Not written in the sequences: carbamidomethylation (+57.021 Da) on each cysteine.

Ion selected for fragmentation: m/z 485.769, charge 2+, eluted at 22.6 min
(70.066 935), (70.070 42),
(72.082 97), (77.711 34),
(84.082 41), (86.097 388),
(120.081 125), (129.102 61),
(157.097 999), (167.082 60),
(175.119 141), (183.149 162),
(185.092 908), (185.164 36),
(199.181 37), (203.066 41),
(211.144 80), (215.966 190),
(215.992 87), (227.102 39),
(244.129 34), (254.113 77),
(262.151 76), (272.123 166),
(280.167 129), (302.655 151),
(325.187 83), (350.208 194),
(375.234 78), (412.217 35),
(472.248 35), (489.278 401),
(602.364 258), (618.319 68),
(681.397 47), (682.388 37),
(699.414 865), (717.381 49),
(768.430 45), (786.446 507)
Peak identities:
175.119 y1 +R
262.151 y2 +S
375.234 y3 +I
489.278 y4 +N
602.364 y5 +L
699.414 y6 +P
350.208 y6(2+)
786.446 y7 +S
185.092 b2 +SP
272.123 b3 +S
472.248 y4-NH3
681.397 y6-H2O
682.388 y6-NH3
768.430 y7-H2O
167.082 b2-H2O
254.113 b3-H2O
157.097 a2
244.129 a3
183.149 internal PL-CO
211.144 internal PL
325.187 internal PLN
412.217 internal SPLN
70.066 imm(P)
86.097 imm(L/I)
Top candidate: SPSPLNISR - very high, 99%
Elemental formula: C41H71N13O14 | Cleavages seen: 7 of 8 | Taxon: Echinococcus multilocularis

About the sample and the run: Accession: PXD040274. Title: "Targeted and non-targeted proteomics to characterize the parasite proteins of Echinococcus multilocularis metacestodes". Sample species: Echinococcus multilocularis. Recorded for this sample: material: metacestode vesicle tissue; method: nanoLC C18, Q Exactive, data-dependent label-free. The protease used was trypsin. Tandem mass spectra were obtained by HCD.